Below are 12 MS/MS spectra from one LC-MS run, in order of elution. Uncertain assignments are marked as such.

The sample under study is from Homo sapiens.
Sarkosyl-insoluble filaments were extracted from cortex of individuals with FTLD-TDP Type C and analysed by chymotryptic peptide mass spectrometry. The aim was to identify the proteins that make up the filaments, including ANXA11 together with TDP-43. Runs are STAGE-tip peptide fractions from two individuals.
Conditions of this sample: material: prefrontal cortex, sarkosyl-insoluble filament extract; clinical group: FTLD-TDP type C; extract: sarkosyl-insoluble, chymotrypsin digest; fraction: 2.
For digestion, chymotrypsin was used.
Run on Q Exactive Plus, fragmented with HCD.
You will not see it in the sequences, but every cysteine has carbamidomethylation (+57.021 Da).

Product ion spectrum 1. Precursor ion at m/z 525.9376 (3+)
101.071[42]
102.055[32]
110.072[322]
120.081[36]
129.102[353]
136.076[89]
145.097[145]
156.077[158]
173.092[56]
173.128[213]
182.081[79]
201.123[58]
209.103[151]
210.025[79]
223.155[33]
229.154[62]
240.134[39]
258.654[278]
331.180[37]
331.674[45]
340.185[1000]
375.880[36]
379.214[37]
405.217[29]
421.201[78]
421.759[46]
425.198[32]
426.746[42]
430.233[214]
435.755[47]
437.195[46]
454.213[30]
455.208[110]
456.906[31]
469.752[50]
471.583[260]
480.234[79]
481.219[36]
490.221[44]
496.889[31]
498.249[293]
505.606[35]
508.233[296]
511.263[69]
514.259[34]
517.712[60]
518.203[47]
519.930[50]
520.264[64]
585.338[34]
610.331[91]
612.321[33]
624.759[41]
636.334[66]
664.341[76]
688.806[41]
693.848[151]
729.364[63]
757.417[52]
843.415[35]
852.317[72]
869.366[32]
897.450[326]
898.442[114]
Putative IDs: no reliable match

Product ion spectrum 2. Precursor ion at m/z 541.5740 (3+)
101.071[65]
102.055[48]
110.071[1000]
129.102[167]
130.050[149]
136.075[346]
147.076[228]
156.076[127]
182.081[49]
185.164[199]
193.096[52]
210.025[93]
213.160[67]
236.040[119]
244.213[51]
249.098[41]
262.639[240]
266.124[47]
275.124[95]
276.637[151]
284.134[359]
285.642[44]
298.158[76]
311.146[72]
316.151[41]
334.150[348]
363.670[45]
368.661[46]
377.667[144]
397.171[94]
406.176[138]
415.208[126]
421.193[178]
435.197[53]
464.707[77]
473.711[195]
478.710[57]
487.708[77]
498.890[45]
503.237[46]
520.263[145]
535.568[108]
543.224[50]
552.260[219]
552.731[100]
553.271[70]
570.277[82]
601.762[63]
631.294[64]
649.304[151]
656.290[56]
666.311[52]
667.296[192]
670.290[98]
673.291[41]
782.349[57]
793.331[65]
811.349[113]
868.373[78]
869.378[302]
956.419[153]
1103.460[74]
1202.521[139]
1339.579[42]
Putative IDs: unknown

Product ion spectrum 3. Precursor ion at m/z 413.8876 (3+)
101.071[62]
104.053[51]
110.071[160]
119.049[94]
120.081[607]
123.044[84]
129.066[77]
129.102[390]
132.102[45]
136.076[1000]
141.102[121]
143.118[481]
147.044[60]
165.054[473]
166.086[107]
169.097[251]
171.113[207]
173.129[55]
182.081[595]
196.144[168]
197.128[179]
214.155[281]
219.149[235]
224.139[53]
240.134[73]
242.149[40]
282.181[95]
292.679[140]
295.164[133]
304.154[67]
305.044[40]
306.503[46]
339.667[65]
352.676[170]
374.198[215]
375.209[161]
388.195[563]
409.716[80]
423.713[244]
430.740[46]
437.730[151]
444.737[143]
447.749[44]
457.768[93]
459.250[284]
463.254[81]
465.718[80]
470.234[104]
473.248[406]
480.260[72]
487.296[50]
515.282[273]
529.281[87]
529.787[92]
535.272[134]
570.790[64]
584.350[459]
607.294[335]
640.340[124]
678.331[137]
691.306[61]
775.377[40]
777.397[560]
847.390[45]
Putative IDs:
1. VAPRTDHPALY, 0.99
Monoisotopic mass: 1238.6408 Da; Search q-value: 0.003
Peaks accounted for:
101.071[62] [unassigned]
104.053[51] [unassigned]
110.071[160] [H immonium]
119.049[94] [unassigned]
120.081[607] [unassigned]
123.044[84] [unassigned]
129.066[77] [unassigned]
129.102[390] [unassigned]
132.102[45] [unassigned]
136.076[1000] [Y immonium]
141.102[121] [unassigned]
143.118[481] [a2]
147.044[60] [unassigned]
165.054[473] [unassigned]
166.086[107] [unassigned]
169.097[251] [unassigned]
171.113[207] [b2]
173.129[55] [unassigned]
182.081[595] [y1]
196.144[168] [unassigned]
197.128[179] [unassigned]
214.155[281] [unassigned]
219.149[235] [unassigned]
224.139[53] [unassigned]
240.134[73] [unassigned]
242.149[40] [unassigned]
282.181[95] [PAL internal]
292.679[140] [unassigned]
295.164[133] [y2]
304.154[67] [unassigned]
305.044[40] [unassigned]
306.503[46] [unassigned]
339.667[65] [unassigned]
352.676[170] [unassigned]
374.198[215] [unassigned]
375.209[161] [unassigned]
388.195[563] [unassigned]
409.716[80] [unassigned]
423.713[244] [unassigned]
430.740[46] [unassigned]
437.730[151] [b8^2]
444.737[143] [unassigned]
447.749[44] [unassigned]
457.768[93] [unassigned]
459.250[284] [unassigned]
463.254[81] [y4]
465.718[80] [unassigned]
470.234[104] [PRTD internal]
473.248[406] [b9^2]
480.260[72] [unassigned]
487.296[50] [unassigned]
515.282[273] [unassigned]
529.281[87] [unassigned]
529.787[92] [b10^2]
535.272[134] [y9^2]
570.790[64] [y10^2]
584.350[459] [unassigned]
607.294[335] [PRTDH internal]
640.340[124] [b6]
678.331[137] [unassigned]
691.306[61] [unassigned]
775.377[40] [unassigned]
777.397[560] [b7]
847.390[45] [unassigned]

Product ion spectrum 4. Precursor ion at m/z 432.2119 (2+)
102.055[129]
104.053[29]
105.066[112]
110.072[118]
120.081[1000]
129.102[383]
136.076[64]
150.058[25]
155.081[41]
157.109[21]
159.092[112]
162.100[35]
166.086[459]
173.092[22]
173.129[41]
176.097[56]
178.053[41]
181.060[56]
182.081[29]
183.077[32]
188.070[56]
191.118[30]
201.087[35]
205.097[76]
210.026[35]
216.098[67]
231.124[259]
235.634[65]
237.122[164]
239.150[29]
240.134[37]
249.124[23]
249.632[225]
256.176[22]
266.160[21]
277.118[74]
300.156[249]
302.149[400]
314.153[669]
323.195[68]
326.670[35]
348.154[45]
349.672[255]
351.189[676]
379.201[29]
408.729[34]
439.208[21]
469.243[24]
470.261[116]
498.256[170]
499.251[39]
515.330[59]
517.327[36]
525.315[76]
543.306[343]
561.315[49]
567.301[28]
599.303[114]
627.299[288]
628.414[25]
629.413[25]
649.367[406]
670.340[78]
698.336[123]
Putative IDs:
1. RGHFEAF, 0.70
Peaks accounted for:
102.055[129] [E immonium]
104.053[29] [unassigned]
105.066[112] [unassigned]
110.072[118] [H immonium]
120.081[1000] [F immonium]
129.102[383] [unassigned]
136.076[64] [unassigned]
150.058[25] [unassigned]
155.081[41] [unassigned]
157.109[21] [unassigned]
159.092[112] [unassigned]
162.100[35] [unassigned]
166.086[459] [y1]
173.092[22] [EA-CO internal]
173.129[41] [unassigned]
176.097[56] [unassigned]
178.053[41] [unassigned]
181.060[56] [unassigned]
182.081[29] [unassigned]
183.077[32] [EA-H2O internal]
188.070[56] [unassigned]
191.118[30] [unassigned]
201.087[35] [EA internal]
205.097[76] [unassigned]
210.026[35] [unassigned]
216.098[67] [unassigned]
231.124[259] [unassigned]
235.634[65] [unassigned]
237.122[164] [y2]
239.150[29] [unassigned]
240.134[37] [unassigned]
249.124[23] [FE-CO internal]
249.632[225] [b4^2]
256.176[22] [unassigned]
266.160[21] [unassigned]
277.118[74] [FE internal]
300.156[249] [unassigned]
302.149[400] [unassigned]
314.153[669] [b5^2]
323.195[68] [a3]
326.670[35] [unassigned]
348.154[45] [y3-H2O]
349.672[255] [b6^2]
351.189[676] [b3]
379.201[29] [unassigned]
408.729[34] [unassigned]
439.208[21] [unassigned]
469.243[24] [unassigned]
470.261[116] [a4]
498.256[170] [b4]
499.251[39] [unassigned]
515.330[59] [unassigned]
517.327[36] [unassigned]
525.315[76] [unassigned]
543.306[343] [unassigned]
561.315[49] [unassigned]
567.301[28] [unassigned]
599.303[114] [a5]
627.299[288] [b5]
628.414[25] [unassigned]
629.413[25] [unassigned]
649.367[406] [unassigned]
670.340[78] [a6]
698.336[123] [b6]

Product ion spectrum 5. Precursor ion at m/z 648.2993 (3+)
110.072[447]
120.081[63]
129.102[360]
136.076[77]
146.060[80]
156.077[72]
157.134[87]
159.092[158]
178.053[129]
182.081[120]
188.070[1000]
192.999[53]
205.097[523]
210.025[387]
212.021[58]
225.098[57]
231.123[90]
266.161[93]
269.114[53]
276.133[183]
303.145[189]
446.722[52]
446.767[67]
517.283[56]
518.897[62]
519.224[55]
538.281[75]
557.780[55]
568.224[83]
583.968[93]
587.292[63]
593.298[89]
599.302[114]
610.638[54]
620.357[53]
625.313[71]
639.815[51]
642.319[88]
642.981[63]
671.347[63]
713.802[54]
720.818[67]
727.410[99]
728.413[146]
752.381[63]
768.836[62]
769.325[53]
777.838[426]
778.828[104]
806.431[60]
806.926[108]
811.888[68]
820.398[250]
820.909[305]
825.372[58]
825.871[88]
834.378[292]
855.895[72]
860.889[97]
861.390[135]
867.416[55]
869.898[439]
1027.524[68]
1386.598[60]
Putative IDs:
1. KHSPESSRGQCGENLAW, 0.90
Monoisotopic mass: 1941.8752 Da; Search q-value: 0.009
Peaks accounted for:
110.072[447] [H immonium]
120.081[63] [unassigned]
129.102[360] [unassigned]
136.076[77] [unassigned]
146.060[80] [unassigned]
156.077[72] [unassigned]
157.134[87] [unassigned]
159.092[158] [W immonium]
178.053[129] [unassigned]
182.081[120] [unassigned]
188.070[1000] [unassigned]
192.999[53] [unassigned]
205.097[523] [y1]
210.025[387] [unassigned]
212.021[58] [unassigned]
225.098[57] [unassigned]
231.123[90] [unassigned]
266.161[93] [b2]
269.114[53] [unassigned]
276.133[183] [y2]
303.145[189] [unassigned]
446.722[52] [b8-NH3^2]
446.767[67] [unassigned]
517.283[56] [unassigned]
518.897[62] [unassigned]
519.224[55] [unassigned]
538.281[75] [unassigned]
557.780[55] [unassigned]
568.224[83] [unassigned]
583.968[93] [unassigned]
587.292[63] [unassigned]
593.298[89] [unassigned]
599.302[114] [unassigned]
610.638[54] [unassigned]
620.357[53] [unassigned]
625.313[71] [unassigned]
639.815[51] [unassigned]
642.319[88] [unassigned]
642.981[63] [unassigned]
671.347[63] [unassigned]
713.802[54] [unassigned]
720.818[67] [b13^2]
727.410[99] [unassigned]
728.413[146] [unassigned]
752.381[63] [unassigned]
768.836[62] [b14-H2O^2]
769.325[53] [b14-NH3^2]
777.838[426] [b14^2]
778.828[104] [unassigned]
806.431[60] [unassigned]
806.926[108] [unassigned]
811.888[68] [unassigned]
820.398[250] [unassigned]
820.909[305] [unassigned]
825.372[58] [b15-H2O^2]
825.871[88] [b15-NH3^2]
834.378[292] [b15^2]
855.895[72] [unassigned]
860.889[97] [b16-H2O^2]
861.390[135] [b16-NH3^2]
867.416[55] [unassigned]
869.898[439] [b16^2]
1027.524[68] [unassigned]
1386.598[60] [unassigned]

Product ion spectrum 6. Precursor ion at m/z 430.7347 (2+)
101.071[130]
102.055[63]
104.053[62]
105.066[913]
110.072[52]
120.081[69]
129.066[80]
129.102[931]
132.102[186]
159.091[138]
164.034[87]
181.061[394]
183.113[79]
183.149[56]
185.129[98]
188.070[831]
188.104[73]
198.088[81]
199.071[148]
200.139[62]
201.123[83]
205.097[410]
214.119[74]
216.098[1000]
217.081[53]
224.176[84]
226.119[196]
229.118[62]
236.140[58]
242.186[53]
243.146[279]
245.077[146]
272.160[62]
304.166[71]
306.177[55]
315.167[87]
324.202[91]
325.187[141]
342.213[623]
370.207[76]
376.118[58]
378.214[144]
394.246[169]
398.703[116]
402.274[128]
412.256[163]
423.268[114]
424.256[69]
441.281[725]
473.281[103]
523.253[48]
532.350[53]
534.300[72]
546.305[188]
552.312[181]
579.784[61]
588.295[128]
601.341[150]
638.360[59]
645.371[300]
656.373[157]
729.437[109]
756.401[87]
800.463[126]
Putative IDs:
1. SQVNKVW, 0.65
Peaks accounted for:
101.071[130] [Q immonium]
102.055[63] [unassigned]
104.053[62] [unassigned]
105.066[913] [unassigned]
110.072[52] [unassigned]
120.081[69] [unassigned]
129.066[80] [unassigned]
129.102[931] [unassigned]
132.102[186] [unassigned]
159.091[138] [W immonium]
164.034[87] [unassigned]
181.061[394] [unassigned]
183.113[79] [unassigned]
183.149[56] [unassigned]
185.129[98] [unassigned]
188.070[831] [unassigned]
188.104[73] [a2]
198.088[81] [b2-H2O]
199.071[148] [b2-NH3]
200.139[62] [unassigned]
201.123[83] [unassigned]
205.097[410] [y1]
214.119[74] [unassigned]
216.098[1000] [b2]
217.081[53] [unassigned]
224.176[84] [unassigned]
226.119[196] [unassigned]
229.118[62] [unassigned]
236.140[58] [unassigned]
242.186[53] [unassigned]
243.146[279] [unassigned]
245.077[146] [unassigned]
272.160[62] [unassigned]
304.166[71] [y2]
306.177[55] [unassigned]
315.167[87] [b3]
324.202[91] [unassigned]
325.187[141] [unassigned]
342.213[623] [VNK internal]
370.207[76] [unassigned]
376.118[58] [unassigned]
378.214[144] [unassigned]
394.246[169] [unassigned]
398.703[116] [unassigned]
402.274[128] [unassigned]
412.256[163] [unassigned]
423.268[114] [unassigned]
424.256[69] [unassigned]
441.281[725] [VNKV internal]
473.281[103] [unassigned]
523.253[48] [unassigned]
532.350[53] [unassigned]
534.300[72] [unassigned]
546.305[188] [y4]
552.312[181] [unassigned]
579.784[61] [unassigned]
588.295[128] [unassigned]
601.341[150] [unassigned]
638.360[59] [b6-H2O]
645.371[300] [y5]
656.373[157] [b6]
729.437[109] [unassigned]
756.401[87] [y6-NH3]
800.463[126] [unassigned]

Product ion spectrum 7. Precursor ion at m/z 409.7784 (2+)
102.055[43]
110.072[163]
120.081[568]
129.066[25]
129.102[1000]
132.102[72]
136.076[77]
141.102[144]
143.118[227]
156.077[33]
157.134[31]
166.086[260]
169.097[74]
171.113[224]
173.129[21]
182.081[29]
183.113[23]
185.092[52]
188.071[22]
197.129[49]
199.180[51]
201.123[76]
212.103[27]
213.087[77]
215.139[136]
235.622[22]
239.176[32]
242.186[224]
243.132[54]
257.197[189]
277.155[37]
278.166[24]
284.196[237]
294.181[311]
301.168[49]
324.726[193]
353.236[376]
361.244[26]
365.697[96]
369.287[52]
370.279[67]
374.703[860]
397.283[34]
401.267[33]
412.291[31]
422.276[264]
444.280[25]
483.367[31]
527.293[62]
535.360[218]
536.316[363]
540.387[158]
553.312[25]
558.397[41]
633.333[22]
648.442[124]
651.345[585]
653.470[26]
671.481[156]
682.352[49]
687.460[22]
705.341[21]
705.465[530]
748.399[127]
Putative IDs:
1. LGLIKKF, 0.95
Monoisotopic mass: 817.5426 Da; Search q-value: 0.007
Peaks accounted for:
102.055[43] [unassigned]
110.072[163] [unassigned]
120.081[568] [F immonium]
129.066[25] [unassigned]
129.102[1000] [unassigned]
132.102[72] [unassigned]
136.076[77] [unassigned]
141.102[144] [unassigned]
143.118[227] [a2]
156.077[33] [unassigned]
157.134[31] [unassigned]
166.086[260] [y1]
169.097[74] [unassigned]
171.113[224] [b2]
173.129[21] [unassigned]
182.081[29] [unassigned]
183.113[23] [unassigned]
185.092[52] [unassigned]
188.071[22] [unassigned]
197.129[49] [unassigned]
199.180[51] [unassigned]
201.123[76] [unassigned]
212.103[27] [unassigned]
213.087[77] [unassigned]
215.139[136] [unassigned]
235.622[22] [unassigned]
239.176[32] [unassigned]
242.186[224] [unassigned]
243.132[54] [unassigned]
257.197[189] [unassigned]
277.155[37] [y2-NH3]
278.166[24] [unassigned]
284.196[237] [b3]
294.181[311] [y2]
301.168[49] [unassigned]
324.726[193] [y5^2]
353.236[376] [y6^2]
361.244[26] [unassigned]
365.697[96] [unassigned]
369.287[52] [a4]
370.279[67] [IKK internal]
374.703[860] [unassigned]
397.283[34] [b4]
401.267[33] [prec-NH3^2]
412.291[31] [GLIK internal]
422.276[264] [y3]
444.280[25] [unassigned]
483.367[31] [LIKK internal]
527.293[62] [unassigned]
535.360[218] [y4]
536.316[363] [unassigned]
540.387[158] [unassigned]
553.312[25] [unassigned]
558.397[41] [unassigned]
633.333[22] [unassigned]
648.442[124] [y5]
651.345[585] [unassigned]
653.470[26] [b6]
671.481[156] [unassigned]
682.352[49] [unassigned]
687.460[22] [unassigned]
705.341[21] [unassigned]
705.465[530] [y6]
748.399[127] [unassigned]

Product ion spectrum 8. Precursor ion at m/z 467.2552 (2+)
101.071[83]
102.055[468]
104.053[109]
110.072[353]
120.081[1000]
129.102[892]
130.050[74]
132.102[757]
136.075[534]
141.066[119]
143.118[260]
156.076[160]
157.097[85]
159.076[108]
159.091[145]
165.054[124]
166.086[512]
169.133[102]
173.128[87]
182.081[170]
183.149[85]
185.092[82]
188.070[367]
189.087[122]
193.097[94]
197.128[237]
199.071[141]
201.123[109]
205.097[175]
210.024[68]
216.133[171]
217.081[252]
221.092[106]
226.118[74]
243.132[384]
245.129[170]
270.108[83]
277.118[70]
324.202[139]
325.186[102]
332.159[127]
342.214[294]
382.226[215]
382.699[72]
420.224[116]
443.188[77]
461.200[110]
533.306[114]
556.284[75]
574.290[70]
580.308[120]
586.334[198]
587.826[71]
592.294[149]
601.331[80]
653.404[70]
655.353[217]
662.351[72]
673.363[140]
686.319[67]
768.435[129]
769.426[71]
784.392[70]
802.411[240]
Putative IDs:
1. KNVPFSEL, 0.85
Monoisotopic mass: 932.4967 Da; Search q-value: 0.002
Peaks accounted for:
101.071[83] [unassigned]
102.055[468] [E immonium]
104.053[109] [unassigned]
110.072[353] [unassigned]
120.081[1000] [F immonium]
129.102[892] [unassigned]
130.050[74] [unassigned]
132.102[757] [y1]
136.075[534] [unassigned]
141.066[119] [unassigned]
143.118[260] [unassigned]
156.076[160] [unassigned]
157.097[85] [unassigned]
159.076[108] [unassigned]
159.091[145] [unassigned]
165.054[124] [unassigned]
166.086[512] [unassigned]
169.133[102] [unassigned]
173.128[87] [unassigned]
182.081[170] [unassigned]
183.149[85] [unassigned]
185.092[82] [unassigned]
188.070[367] [unassigned]
189.087[122] [unassigned]
193.097[94] [unassigned]
197.128[237] [unassigned]
199.071[141] [unassigned]
201.123[109] [unassigned]
205.097[175] [unassigned]
210.024[68] [unassigned]
216.133[171] [unassigned]
217.081[252] [unassigned]
221.092[106] [unassigned]
226.118[74] [b2-NH3]
243.132[384] [y2-H2O]
245.129[170] [unassigned]
270.108[83] [unassigned]
277.118[70] [unassigned]
324.202[139] [b3-H2O]
325.186[102] [b3-NH3]
332.159[127] [PFS internal]
342.214[294] [b3]
382.226[215] [unassigned]
382.699[72] [unassigned]
420.224[116] [unassigned]
443.188[77] [unassigned]
461.200[110] [PFSE internal]
533.306[114] [unassigned]
556.284[75] [unassigned]
574.290[70] [y5-H2O]
580.308[120] [unassigned]
586.334[198] [b5]
587.826[71] [unassigned]
592.294[149] [y5]
601.331[80] [unassigned]
653.404[70] [unassigned]
655.353[217] [b6-H2O]
662.351[72] [unassigned]
673.363[140] [b6]
686.319[67] [unassigned]
768.435[129] [unassigned]
769.426[71] [unassigned]
784.392[70] [b7-H2O]
802.411[240] [b7]

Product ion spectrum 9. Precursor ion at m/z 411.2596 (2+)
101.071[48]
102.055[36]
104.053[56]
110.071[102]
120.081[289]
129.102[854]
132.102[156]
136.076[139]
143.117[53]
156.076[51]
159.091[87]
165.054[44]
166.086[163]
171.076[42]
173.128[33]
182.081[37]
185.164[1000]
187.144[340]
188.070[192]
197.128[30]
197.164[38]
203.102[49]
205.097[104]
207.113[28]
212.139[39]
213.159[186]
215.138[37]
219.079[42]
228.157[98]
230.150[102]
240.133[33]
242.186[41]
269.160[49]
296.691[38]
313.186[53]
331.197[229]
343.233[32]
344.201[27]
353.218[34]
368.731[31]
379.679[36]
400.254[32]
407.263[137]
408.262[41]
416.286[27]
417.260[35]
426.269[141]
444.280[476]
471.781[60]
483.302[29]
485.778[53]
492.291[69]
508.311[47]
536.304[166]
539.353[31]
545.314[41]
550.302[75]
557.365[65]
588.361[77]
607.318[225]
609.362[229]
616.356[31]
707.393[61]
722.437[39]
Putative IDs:
1. VITTKIF, 0.90
2. TKLTLVF, 0.10
More than one sequence is compatible with the scan.
Monoisotopic mass: 820.5058 Da; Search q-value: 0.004
Peaks accounted for for the first candidate:
101.071[48] [unassigned]
102.055[36] [unassigned]
104.053[56] [unassigned]
110.071[102] [unassigned]
120.081[289] [F immonium]
129.102[854] [unassigned]
132.102[156] [unassigned]
136.076[139] [unassigned]
143.117[53] [unassigned]
156.076[51] [unassigned]
159.091[87] [unassigned]
165.054[44] [unassigned]
166.086[163] [y1]
171.076[42] [unassigned]
173.128[33] [unassigned]
182.081[37] [unassigned]
185.164[1000] [a2]
187.144[340] [unassigned]
188.070[192] [unassigned]
197.128[30] [unassigned]
197.164[38] [unassigned]
203.102[49] [unassigned]
205.097[104] [unassigned]
207.113[28] [unassigned]
212.139[39] [unassigned]
213.159[186] [b2]
215.138[37] [unassigned]
219.079[42] [unassigned]
228.157[98] [unassigned]
230.150[102] [unassigned]
240.133[33] [unassigned]
242.186[41] [unassigned]
269.160[49] [unassigned]
296.691[38] [unassigned]
313.186[53] [TTK-H2O internal]
331.197[229] [TTK internal]
343.233[32] [TKI internal]
344.201[27] [unassigned]
353.218[34] [unassigned]
368.731[31] [unassigned]
379.679[36] [unassigned]
400.254[32] [unassigned]
407.263[137] [y3]
408.262[41] [unassigned]
416.286[27] [unassigned]
417.260[35] [unassigned]
426.269[141] [unassigned]
444.280[476] [ITTK internal]
471.781[60] [unassigned]
483.302[29] [unassigned]
485.778[53] [unassigned]
492.291[69] [unassigned]
508.311[47] [y4]
536.304[166] [unassigned]
539.353[31] [unassigned]
545.314[41] [unassigned]
550.302[75] [unassigned]
557.365[65] [unassigned]
588.361[77] [unassigned]
607.318[225] [unassigned]
609.362[229] [y5]
616.356[31] [unassigned]
707.393[61] [unassigned]
722.437[39] [y6]

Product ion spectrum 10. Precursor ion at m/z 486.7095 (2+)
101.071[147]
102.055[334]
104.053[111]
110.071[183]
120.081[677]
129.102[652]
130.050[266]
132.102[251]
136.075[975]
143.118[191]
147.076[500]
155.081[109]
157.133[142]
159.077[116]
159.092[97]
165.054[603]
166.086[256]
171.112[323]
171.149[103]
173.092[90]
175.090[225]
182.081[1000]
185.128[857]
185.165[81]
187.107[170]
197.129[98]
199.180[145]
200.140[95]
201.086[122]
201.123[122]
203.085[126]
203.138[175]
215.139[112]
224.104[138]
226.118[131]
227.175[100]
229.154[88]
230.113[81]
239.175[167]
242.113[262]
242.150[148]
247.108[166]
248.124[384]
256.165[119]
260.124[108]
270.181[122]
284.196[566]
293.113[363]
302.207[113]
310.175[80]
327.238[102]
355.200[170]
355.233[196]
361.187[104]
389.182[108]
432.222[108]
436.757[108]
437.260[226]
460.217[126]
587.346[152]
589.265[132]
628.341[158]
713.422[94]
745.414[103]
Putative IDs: not identified

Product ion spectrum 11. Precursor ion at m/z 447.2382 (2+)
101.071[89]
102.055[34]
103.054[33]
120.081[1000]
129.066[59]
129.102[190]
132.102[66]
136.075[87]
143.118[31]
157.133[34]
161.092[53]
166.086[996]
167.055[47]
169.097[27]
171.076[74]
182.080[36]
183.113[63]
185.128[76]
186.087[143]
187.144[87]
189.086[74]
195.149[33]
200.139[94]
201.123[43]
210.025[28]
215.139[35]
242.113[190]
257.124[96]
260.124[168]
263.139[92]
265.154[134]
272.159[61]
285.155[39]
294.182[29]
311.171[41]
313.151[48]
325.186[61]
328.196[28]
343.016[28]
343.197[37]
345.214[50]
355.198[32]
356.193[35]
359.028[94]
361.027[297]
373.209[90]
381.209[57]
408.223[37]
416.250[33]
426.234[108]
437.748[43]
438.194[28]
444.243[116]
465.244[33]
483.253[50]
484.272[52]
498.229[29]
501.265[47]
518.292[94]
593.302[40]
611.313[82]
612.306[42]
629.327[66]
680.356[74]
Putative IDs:
1. TSALAGQVF, 0.99
Monoisotopic mass: 892.4654 Da; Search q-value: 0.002
Peaks accounted for:
101.071[89] [Q immonium]
102.055[34] [unassigned]
103.054[33] [unassigned]
120.081[1000] [F immonium]
129.066[59] [AG internal]
129.102[190] [unassigned]
132.102[66] [unassigned]
136.075[87] [unassigned]
143.118[31] [unassigned]
157.133[34] [AL-CO internal]
161.092[53] [a2]
166.086[996] [y1]
167.055[47] [unassigned]
169.097[27] [unassigned]
171.076[74] [b2-H2O]
182.080[36] [unassigned]
183.113[63] [unassigned]
185.128[76] [AL internal]
186.087[143] [GQ internal]
187.144[87] [unassigned]
189.086[74] [b2]
195.149[33] [unassigned]
200.139[94] [unassigned]
201.123[43] [unassigned]
210.025[28] [unassigned]
215.139[35] [unassigned]
242.113[190] [b3-H2O]
257.124[96] [AGQ internal]
260.124[168] [b3]
263.139[92] [unassigned]
265.154[134] [y2]
272.159[61] [SAL internal]
285.155[39] [GQV internal]
294.182[29] [unassigned]
311.171[41] [unassigned]
313.151[48] [unassigned]
325.186[61] [unassigned]
328.196[28] [unassigned]
343.016[28] [unassigned]
343.197[37] [SALA internal]
345.214[50] [a4]
355.198[32] [b4-H2O]
356.193[35] [AGQV internal]
359.028[94] [unassigned]
361.027[297] [unassigned]
373.209[90] [b4]
381.209[57] [unassigned]
408.223[37] [unassigned]
416.250[33] [a5]
426.234[108] [b5-H2O]
437.748[43] [unassigned]
438.194[28] [unassigned]
444.243[116] [b5]
465.244[33] [unassigned]
483.253[50] [b6-H2O]
484.272[52] [unassigned]
498.229[29] [unassigned]
501.265[47] [b6]
518.292[94] [unassigned]
593.302[40] [unassigned]
611.313[82] [b7-H2O]
612.306[42] [unassigned]
629.327[66] [b7]
680.356[74] [unassigned]

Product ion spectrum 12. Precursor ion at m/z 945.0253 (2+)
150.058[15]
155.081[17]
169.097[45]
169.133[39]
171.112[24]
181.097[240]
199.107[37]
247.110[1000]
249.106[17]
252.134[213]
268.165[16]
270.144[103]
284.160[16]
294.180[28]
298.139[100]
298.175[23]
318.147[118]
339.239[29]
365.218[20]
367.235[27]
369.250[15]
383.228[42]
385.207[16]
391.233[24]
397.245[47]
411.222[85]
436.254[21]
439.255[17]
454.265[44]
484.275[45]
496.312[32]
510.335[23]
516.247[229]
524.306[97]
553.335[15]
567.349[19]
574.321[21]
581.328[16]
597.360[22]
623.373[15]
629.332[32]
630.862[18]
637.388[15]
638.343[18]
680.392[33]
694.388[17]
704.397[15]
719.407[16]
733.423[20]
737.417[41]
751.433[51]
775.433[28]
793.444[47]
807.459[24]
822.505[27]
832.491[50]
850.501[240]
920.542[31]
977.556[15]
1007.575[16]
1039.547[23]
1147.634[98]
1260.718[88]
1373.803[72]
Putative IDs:
1. LGPVSPSLVPAEILPTAPM, 0.90
Monoisotopic mass: 1888.0380 Da
Peaks accounted for:
150.058[15] [y1]
155.081[17] [GP internal]
169.097[45] [PA internal]
169.133[39] [unassigned]
171.112[24] [b2]
181.097[240] [PT-H2O internal]
199.107[37] [PT internal]
247.110[1000] [y2]
249.106[17] [unassigned]
252.134[213] [PTA-H2O internal]
268.165[16] [b3]
270.144[103] [PTA internal]
284.160[16] [PVS internal]
294.180[28] [unassigned]
298.139[100] [PAE internal]
298.175[23] [PSL internal]
318.147[118] [y3]
339.239[29] [a4]
365.218[20] [unassigned]
367.235[27] [b4]
369.250[15] [unassigned]
383.228[42] [LPTA internal]
385.207[16] [SPSL internal]
391.233[24] [unassigned]
397.245[47] [PSLV internal]
411.222[85] [PAEI internal]
436.254[21] [b5-H2O]
439.255[17] [unassigned]
454.265[44] [b5]
484.275[45] [unassigned]
496.312[32] [unassigned]
510.335[23] [unassigned]
516.247[229] [y5]
524.306[97] [PAEIL internal]
553.335[15] [unassigned]
567.349[19] [unassigned]
574.321[21] [unassigned]
581.328[16] [PVSPSL internal]
597.360[22] [unassigned]
623.373[15] [unassigned]
629.332[32] [y6]
630.862[18] [unassigned]
637.388[15] [unassigned]
638.343[18] [b7]
680.392[33] [unassigned]
694.388[17] [unassigned]
704.397[15] [unassigned]
719.407[16] [unassigned]
733.423[20] [b8-H2O]
737.417[41] [unassigned]
751.433[51] [b8]
775.433[28] [unassigned]
793.444[47] [unassigned]
807.459[24] [unassigned]
822.505[27] [a9]
832.491[50] [b9-H2O]
850.501[240] [b9]
920.542[31] [unassigned]
977.556[15] [unassigned]
1007.575[16] [unassigned]
1039.547[23] [y10]
1147.634[98] [b12]
1260.718[88] [b13]
1373.803[72] [b14]